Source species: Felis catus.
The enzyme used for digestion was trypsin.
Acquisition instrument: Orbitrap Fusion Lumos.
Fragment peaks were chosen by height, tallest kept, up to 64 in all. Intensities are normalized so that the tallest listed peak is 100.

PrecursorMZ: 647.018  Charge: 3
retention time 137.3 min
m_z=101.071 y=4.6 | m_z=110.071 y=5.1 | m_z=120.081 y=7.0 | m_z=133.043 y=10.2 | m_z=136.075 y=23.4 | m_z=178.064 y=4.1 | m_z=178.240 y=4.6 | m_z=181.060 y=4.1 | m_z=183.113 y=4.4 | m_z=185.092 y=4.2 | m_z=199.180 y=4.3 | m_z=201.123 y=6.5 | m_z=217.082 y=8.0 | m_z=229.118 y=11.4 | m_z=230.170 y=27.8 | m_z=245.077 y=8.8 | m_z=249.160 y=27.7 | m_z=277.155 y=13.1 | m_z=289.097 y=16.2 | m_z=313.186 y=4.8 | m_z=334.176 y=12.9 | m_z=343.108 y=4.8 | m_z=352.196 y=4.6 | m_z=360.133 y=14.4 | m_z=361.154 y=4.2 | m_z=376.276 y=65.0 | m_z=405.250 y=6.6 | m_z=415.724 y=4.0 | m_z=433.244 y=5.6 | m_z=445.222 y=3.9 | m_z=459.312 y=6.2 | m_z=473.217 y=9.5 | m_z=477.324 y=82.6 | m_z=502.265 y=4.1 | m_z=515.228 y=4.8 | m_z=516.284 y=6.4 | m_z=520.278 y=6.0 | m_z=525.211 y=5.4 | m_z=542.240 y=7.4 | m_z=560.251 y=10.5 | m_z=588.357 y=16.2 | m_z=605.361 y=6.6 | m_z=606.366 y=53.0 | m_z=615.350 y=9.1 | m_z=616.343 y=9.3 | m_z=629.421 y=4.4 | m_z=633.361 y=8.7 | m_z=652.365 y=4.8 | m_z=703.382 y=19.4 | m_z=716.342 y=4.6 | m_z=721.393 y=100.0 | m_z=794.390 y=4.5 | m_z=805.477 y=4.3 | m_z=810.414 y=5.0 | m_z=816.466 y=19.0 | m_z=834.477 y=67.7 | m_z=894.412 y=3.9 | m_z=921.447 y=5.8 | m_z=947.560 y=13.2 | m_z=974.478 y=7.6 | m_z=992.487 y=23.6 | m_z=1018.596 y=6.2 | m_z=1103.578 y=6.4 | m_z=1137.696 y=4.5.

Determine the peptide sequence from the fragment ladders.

The 3+ precursor ion, m/z 647.018, has neutral mass 1938.032 Da.

Here is the y series, read from the C-terminus and starting from water plus a proton (19.018):
y1 376.276: +357.258 = K(+229.16)
y2 477.324: +101.048 = T
y3 606.366: +129.042 = E
y4 721.393: +115.027 = D
y5 834.477: +113.084 = L/I
y6 947.560: +113.083 = L/I
y7 1018.596: +71.036 = A
Taking the last y ion from MH+ leaves 920.44 = a stretch that the mass alone does not identify

b ions in order from the N-terminus, measured from a proton (1.007):
b2 277.155: +276.148 = perhaps L/I + Y (order unknown)
b3 334.176: +57.021 = G
b4 433.244: +99.068 = V
b5 520.278: +87.034 = S
b6 633.361: +113.083 = L/I
b8 921.447: +288.086 = perhaps C(+57.02) + Q (order unknown)
b9 992.487: +71.040 = A

That gives {276.148}GVSL{288.086}ALLDETK(tmt); these steps do not settle the rest. Any L could be I.

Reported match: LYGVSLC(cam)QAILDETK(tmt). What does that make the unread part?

The gap of 276.148 is LY, calculated 276.147.
The gap of 288.086 is C(cam)Q, calculated 288.089.
Peptide mass: 1938.034 Da (calculated).

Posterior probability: 0.99
Peak identities: imm(Q) (101.071) | imm(C(cam)) (133.043) | imm(Y) (136.075) | internal SL-H2O (183.113) | internal SL (201.123) | internal DE-CO (217.082) | internal LD (229.118) | cleaved tag (230.170) | internal DE (245.077) | a2 (249.160) | b2 (277.155) | internal C(cam)Q (289.097) | internal QAI (313.186) | b3 (334.176) | y4-H2O++ (352.196) | internal C(cam)QA (360.133) | internal SLC(cam) (361.154) | y1 (376.276) | a4 (405.250) | b4 (433.244) | y2-H2O (459.312) | internal LC(cam)QA (473.217) | y2 (477.324) | b5-H2O (502.265) | b5 (520.278) | y3-H2O (588.357) | y3 (606.366) | b6-H2O (615.350) | b6 (633.361) | y4-H2O (703.382) | y4 (721.393) | y5-H2O (816.466) | y5 (834.477) | b8 (921.447) | y6 (947.560) | b9-H2O (974.478) | b9 (992.487) | y7 (1018.596)